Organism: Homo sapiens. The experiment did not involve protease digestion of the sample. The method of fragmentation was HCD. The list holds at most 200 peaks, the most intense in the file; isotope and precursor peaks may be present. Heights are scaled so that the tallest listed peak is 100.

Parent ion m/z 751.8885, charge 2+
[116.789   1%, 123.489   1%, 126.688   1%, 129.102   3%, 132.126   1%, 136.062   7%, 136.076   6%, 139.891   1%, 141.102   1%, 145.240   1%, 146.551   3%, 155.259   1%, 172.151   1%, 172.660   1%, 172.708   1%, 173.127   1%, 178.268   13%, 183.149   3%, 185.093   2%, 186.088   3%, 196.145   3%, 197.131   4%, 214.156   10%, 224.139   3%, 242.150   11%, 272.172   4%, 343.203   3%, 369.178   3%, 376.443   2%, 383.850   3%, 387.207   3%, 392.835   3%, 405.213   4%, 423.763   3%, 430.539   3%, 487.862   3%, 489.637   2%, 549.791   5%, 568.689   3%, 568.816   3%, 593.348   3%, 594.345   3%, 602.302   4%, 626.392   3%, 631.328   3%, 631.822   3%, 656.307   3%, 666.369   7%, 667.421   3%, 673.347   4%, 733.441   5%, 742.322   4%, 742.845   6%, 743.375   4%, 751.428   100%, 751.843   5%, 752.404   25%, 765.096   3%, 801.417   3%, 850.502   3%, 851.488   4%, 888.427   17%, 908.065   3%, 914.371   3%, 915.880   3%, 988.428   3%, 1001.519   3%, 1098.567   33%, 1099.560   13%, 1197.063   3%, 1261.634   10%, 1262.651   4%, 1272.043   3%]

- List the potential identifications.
  1. QIYPISQANANQR (99%)

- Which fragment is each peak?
  136.08: Y immonium | 186.09: int AN | 214.16: a2 | 224.14: b2-H2O | 242.15: b2 | 387.21: b3-H2O | 405.21: b3 | 549.79: y10^2+ | 602.30: y5 | 631.33: y11^2+ | 656.31: y6-NH3 | 673.35: y6 | 743.38: precursor-NH3^2+ | 888.43: y8 | 1001.52: y9 | 1098.57: y10 | 1261.63: y11